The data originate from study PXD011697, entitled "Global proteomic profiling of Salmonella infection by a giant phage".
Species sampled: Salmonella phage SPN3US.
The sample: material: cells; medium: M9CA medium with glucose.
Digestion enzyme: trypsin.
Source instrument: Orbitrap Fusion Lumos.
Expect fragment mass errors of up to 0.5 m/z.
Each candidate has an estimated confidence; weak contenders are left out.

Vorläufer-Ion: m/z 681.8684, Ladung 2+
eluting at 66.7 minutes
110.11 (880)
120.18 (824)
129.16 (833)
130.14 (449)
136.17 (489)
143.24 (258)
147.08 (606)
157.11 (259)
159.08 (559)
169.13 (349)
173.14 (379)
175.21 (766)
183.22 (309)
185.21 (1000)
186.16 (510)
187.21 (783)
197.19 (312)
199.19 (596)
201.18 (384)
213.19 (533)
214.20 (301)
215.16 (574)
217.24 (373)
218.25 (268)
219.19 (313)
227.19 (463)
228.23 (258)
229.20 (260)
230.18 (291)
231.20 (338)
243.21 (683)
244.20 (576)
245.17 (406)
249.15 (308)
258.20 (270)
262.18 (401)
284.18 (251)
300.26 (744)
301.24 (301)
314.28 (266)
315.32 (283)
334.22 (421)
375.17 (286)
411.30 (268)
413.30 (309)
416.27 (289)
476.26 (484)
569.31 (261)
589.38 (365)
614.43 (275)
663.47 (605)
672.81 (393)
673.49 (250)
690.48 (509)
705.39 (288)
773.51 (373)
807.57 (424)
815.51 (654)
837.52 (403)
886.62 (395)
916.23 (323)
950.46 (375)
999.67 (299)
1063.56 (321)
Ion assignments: 157.11 (y1-18) | 169.13 (b2-18) | 175.21 (y1) | 187.21 (b2) | 300.26 (b3) | 413.30 (b4) | 476.26 (y4) | 589.38 (y5) | 672.81 (parent-18^2+) | 690.48 (y6) | 837.52 (y7) | 950.46 (y8) | 1063.56 (y9)
Peptide candidates:
* SVILLM(ox)TIGEDR | secure
Calculated mass: 1361.7225 Da | Precursor neutral mass: 1361.722 Da | Order not shown by the fragments: S1-V2, G9-D11